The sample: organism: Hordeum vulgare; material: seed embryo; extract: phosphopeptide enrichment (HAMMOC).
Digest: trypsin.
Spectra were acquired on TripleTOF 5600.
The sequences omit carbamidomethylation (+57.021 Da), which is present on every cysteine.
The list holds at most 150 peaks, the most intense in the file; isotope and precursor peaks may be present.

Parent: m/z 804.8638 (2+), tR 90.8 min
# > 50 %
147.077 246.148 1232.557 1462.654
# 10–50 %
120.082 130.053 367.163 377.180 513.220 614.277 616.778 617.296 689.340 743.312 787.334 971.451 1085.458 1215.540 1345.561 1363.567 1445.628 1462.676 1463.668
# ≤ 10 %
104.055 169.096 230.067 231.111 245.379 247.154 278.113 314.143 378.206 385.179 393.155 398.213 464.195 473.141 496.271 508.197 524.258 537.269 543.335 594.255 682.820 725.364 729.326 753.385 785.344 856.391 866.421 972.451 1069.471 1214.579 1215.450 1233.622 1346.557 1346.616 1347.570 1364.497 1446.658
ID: DPTAQTELDNFMVQ
Confidence: likely
Next best: DPTAQTEIDNFMVQ, unlikely
These differ only by I and L, which have the same mass.
Fragment annotation (top candidate): [(104.055, "imm. M"), (120.082, "imm. F"), (147.077, "y(1)"), (246.148, "y(2)"), (367.163, "b(4)-H2O"), (377.180, "y(3)"), (385.179, "b(4)"), (524.258, "y(4)"), (614.277, "b(6)"), (743.312, "b(7)"), (856.391, "b(8)"), (866.421, "y(7)"), (971.451, "b(9)"), (972.451, "b(9) 13C"), (1085.458, "b(10)"), (1215.540, "b(11)-NH3"), (1232.557, "b(11)"), (1345.561, "b(12)-H2O"), (1346.557, "b(12)-H2O 13C"), (1347.570, "b(12)-H2O 13C2"), (1363.567, "b(12)"), (1445.628, "b(13)-NH3"), (1462.654, "b(13)"), (1463.668, "b(13) 13C")]